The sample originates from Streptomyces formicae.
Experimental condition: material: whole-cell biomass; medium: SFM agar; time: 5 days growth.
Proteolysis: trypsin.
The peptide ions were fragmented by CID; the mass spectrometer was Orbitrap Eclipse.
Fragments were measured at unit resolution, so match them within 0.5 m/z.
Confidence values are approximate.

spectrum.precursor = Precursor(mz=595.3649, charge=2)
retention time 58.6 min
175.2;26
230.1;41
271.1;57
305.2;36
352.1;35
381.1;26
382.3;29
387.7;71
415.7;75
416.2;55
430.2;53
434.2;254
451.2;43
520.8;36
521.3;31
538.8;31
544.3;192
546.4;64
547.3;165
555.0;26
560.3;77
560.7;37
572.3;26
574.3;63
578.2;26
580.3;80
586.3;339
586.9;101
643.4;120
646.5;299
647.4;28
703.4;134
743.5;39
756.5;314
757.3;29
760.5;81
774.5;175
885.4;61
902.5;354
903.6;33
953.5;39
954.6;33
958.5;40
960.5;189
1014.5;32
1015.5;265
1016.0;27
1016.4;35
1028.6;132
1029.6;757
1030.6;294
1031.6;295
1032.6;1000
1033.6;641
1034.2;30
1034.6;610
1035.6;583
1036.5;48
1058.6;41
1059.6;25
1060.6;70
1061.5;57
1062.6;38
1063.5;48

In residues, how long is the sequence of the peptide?
It has 8 residues.

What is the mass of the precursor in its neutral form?
1188.715 Da [(m/z − 1.00728) × 2].

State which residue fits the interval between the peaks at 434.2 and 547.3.
The distance between the peaks is 113.1, which fits the residue mass of leucine or isoleucine (L/I), 113.1.

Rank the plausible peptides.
{"[TMTpro]-ELVGAQLR": 0.99}

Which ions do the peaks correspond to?
902.5,b6
586.3,p-H2O^2+
756.5,y7
646.5,b3
1015.5,b7
434.2,b1
544.3,y5
774.5,b5
547.3,b2
703.4,b4
643.4,y6
885.4,b6-NH3
271.1,y2-NH3
416.2,y3
903.6,b6 iso1
757.3,y7 iso1
647.4,b3 iso1
175.2,y1